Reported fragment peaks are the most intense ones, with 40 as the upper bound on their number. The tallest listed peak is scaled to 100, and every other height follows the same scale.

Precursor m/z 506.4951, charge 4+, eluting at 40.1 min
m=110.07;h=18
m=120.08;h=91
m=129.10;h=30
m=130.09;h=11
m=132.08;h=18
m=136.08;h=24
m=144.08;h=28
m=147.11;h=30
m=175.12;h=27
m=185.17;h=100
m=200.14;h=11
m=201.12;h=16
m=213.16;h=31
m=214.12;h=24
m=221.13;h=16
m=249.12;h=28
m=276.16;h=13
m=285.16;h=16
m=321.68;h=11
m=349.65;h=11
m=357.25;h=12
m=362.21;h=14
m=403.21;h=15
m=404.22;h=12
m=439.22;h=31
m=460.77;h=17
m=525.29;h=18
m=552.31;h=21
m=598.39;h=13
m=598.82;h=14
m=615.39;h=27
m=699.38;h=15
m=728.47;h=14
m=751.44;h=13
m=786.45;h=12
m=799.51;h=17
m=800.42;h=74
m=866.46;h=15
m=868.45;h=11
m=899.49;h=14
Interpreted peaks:
120.08 → immonium F
175.12 → y1
110.07 → immonium H
525.29 → y8++
460.77 → y7++
598.82 → y9++
404.22 → y6++
349.65 → b6++
Peptide: DSSRHDEFEISEFLRR (90%)
Molecular formula: C86H131N27O30 | Calculated monoisotopic mass: 2021.9555 Da | Precursor error: -2.1 ppm | Bonds covered: 6 of 15 | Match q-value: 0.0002 | Observed mass: 2021.951 Da

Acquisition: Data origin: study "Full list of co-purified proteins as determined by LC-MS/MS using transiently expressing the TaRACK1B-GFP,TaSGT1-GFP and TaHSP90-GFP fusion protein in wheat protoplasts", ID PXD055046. Sample source (organism): Triticum aestivum. Sample details: material: protoplasts; genotype: transient expression of TaSGT1-GFP; treatment: bait TaSGT1-GFP; time: 16 h after transfection; extract: immunoprecipitation eluate. Protein cleavage by trypsin. Dissociation method: HCD.